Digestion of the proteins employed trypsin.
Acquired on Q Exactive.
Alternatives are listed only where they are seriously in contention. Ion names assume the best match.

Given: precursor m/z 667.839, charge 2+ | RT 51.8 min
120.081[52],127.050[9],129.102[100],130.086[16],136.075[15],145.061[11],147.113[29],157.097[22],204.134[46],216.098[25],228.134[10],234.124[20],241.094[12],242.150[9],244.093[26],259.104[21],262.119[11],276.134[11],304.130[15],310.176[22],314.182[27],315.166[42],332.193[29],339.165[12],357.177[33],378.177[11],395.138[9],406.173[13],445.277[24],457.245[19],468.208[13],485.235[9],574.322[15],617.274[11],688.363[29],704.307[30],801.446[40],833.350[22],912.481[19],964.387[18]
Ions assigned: y1 at 147.113, y2 at 204.134, y3 at 332.193, y4 at 445.277, y5 at 574.322, y6 at 688.363, y7 at 801.446, b2 at 145.061, b3 at 259.104, b4 at 406.173, y1-H2O at 129.102, y1-NH3 at 130.086, y3-H2O at 314.182, y3-NH3 at 315.166, y8-NH3 at 912.481, b2-H2O at 127.050, b3-H2O at 241.094, a4 at 378.177, int(NE-CO) at 216.098, int(LN) at 228.134, int(NF-CO) at 234.124, int(QL) at 242.150, int(NE) at 244.093, int(NF) at 262.119, int(FQ) at 276.134, int(LNE-H2O) at 339.165, int(LNE) at 357.177, int(QLNE) at 485.235, imm(F) at 120.081
Shortlist:
1) GSNFQLNELQGK - high, 99%
PTMs: none; Explained intensity: 79%; Bond coverage: 10 of 11; Precursor neutral mass: 1333.663 Da; Stretches of unproven order: G1-S2
Another precursor seems to contribute: GVTNMESC[Carbamidomethyl]FYK [z=2] - b2 at 157.097, y2 at 310.176, y3 at 457.245, y4 at 617.274, y5 at 704.307, y6 at 833.350, y7 at 964.387